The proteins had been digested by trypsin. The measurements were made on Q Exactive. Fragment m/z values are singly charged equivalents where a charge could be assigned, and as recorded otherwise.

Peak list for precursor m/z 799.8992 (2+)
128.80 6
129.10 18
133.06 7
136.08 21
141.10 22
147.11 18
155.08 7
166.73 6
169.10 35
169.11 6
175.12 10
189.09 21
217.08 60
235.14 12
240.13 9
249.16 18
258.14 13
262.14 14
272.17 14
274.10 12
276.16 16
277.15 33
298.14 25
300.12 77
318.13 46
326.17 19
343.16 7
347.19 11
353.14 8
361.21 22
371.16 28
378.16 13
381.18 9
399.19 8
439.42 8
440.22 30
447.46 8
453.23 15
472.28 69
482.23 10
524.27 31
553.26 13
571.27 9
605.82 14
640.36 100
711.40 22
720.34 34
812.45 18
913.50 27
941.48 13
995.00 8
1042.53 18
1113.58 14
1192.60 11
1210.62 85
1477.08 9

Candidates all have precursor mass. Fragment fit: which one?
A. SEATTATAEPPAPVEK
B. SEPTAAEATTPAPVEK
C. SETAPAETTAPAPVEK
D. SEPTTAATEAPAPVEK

Answer: C

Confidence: near certain
Peaks accounted for:
147.11	y1
276.16	y2
472.28	y4
640.36	y6
711.40	y7
812.45	y8
913.50	y9
1042.53	y10
1113.58	y11
1210.62	y12
605.82	y12^2
217.08	b2
318.13	b3
129.10	y1-18
258.14	y2-18
1192.60	y12-18
300.12	b3-18
371.16	b4-18
189.09	a2
141.10	internal AP-28
169.10	internal AP
240.13	internal APA
298.14	internal PAE
326.17	internal PVE
399.19	internal ETAP
571.27	internal PAETTA